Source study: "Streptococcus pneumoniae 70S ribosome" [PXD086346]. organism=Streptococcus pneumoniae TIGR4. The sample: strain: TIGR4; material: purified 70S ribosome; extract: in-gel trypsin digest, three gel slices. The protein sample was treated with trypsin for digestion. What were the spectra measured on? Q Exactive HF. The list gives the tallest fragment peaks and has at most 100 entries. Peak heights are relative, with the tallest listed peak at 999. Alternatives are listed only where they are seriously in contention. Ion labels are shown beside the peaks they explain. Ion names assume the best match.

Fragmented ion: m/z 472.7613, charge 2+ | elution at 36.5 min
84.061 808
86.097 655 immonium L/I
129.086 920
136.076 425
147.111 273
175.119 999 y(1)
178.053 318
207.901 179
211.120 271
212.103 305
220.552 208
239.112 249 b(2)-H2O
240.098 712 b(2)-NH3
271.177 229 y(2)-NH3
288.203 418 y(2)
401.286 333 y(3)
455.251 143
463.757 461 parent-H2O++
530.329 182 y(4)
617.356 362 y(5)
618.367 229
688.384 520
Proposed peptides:
1. QQASELIR: 0.99
Modifications: none
Calculated monoisotopic mass: 943.5087 Da
Error: -0.7 ppm
Intensity explained: 50%
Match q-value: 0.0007
Organism: Streptococcus pneumoniae
Measured neutral mass: 943.508 Da